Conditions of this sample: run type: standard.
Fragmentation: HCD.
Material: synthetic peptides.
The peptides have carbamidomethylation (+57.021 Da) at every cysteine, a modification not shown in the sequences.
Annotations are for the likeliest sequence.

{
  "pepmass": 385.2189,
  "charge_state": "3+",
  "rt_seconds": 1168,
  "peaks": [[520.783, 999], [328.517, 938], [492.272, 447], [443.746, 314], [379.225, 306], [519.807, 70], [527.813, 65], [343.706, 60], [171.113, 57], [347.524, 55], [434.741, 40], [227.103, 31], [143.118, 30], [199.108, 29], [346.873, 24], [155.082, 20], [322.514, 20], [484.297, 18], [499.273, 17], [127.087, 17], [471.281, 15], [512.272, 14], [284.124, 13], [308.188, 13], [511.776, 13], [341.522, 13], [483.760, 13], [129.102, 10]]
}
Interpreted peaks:
- 308.188: y6++
- 343.706: y7++ +A
- 379.225: y8++ +A
- 443.746: y9++ +E
- 492.272: y10++ +P
- 328.517: y10+++
- 520.783: y11++ +G
- 347.524: y11+++
- 171.113: b2 +LG
- 499.273: y5-NH3
- 434.741: y9-H2O++
- 483.760: y10-NH3++
- 511.776: y11-H2O++
- 512.272: y11-NH3++
- 143.118: a2
- 127.087: int GP-CO
- 155.082: int GP
- 199.108: int PE-CO
- 227.103: int PE
- 284.124: int GPE
Peptide candidates:
#1 LGPEAAVGRAGR (confidence 0.99)
Chemical formula: C48H84N18O15; Calculated mass: 1152.6364 Da; Mass error: -1.3 ppm; Matched intensity: 94%; Backbone bonds with an ion: 6 of 11; Precursor neutral mass: 1152.635 Da; Order taken from the database: V7-R12